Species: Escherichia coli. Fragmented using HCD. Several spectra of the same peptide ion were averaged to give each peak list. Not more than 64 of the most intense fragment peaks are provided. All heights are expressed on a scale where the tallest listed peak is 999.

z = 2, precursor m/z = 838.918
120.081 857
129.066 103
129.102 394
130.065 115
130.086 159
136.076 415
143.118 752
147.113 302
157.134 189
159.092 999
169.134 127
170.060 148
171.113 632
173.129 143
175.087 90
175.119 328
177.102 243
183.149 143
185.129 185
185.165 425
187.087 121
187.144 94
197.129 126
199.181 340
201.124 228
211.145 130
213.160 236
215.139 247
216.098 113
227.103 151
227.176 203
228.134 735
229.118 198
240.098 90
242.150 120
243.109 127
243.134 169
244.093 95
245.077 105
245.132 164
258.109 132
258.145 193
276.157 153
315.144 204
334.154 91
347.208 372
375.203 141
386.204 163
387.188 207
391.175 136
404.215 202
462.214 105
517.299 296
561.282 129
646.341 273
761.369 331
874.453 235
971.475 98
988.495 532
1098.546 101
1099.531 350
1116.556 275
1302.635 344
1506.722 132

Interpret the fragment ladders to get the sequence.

Taking the precursor at m/z 838.918 with its charge of 2+, we get a neutral mass of 1675.821 Da.

y ions, from the C-terminus, starting at water plus a proton (19.018):
y1 147.113: +128.095 = K
y2 276.157: +129.044 = E
y3 404.215: +128.058 = Q
y4 517.299: +113.084 = L/I
y5 646.341: +129.042 = E
y6 761.369: +115.028 = D
y7 874.453: +113.084 = L/I
y8 988.495: +114.042 = N
y9 1116.556: +128.061 = Q
y10 1302.635: +186.079 = W
y12 1506.722: +204.087 = a gap that fits F + G (order open)
The last y ion falls 170.11 short of MH+, which corresponds to a gap that fits A + V, or G + L/I (order open)

b ions: N-terminus first, starting mass one proton (1.007):
b2 171.113: +170.106 = a gap that fits A + V, or G + L/I (order open)
b3 228.134: +57.021 = G
b4 375.203: +147.069 = F
b5 561.282: +186.079 = W

Reading, N- to C-terminus: [gap 170.106]GFWQNLDELQEK (unresolved stretches are given as masses). Any L could be I.

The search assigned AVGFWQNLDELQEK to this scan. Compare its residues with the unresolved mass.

AV weighs 170.106, for the gap of 170.106.
The whole peptide comes to 1675.821 Da, against 1675.821 measured.

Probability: 99%
Ions assigned: 159.09 -> W immonium, 120.08 -> F immonium, 143.12 -> a2, 228.13 -> b3, 171.11 -> b2, 988.50 -> y8, 129.10 -> y1-H2O, 347.21 -> a4, 1099.53 -> y9-NH3, 1302.64 -> y10, 761.37 -> y6, 147.11 -> y1, 517.30 -> y4, 1116.56 -> y9, 646.34 -> y5, 215.14 -> internal EL-CO, 874.45 -> y7, 201.12 -> internal LD-CO, 387.19 -> y3-NH3, 315.14 -> internal WQ, 404.22 -> y3, 229.12 -> internal LD, 258.15 -> y2-H2O, 243.13 -> internal EL, 386.20 -> y3-H2O, 130.09 -> y1-NH3, 276.16 -> y2, 375.20 -> b4, 391.18 -> internal GFW, 258.11 -> internal QE, 1506.72 -> y12, 561.28 -> b5, 243.11 -> internal QN, 242.15 -> internal LQ, 245.08 -> internal DE, 462.21 -> internal FWQ, 1098.55 -> y9-H2O, 971.48 -> y8-NH3, 334.15 -> internal FW, 240.10 -> internal QE-H2O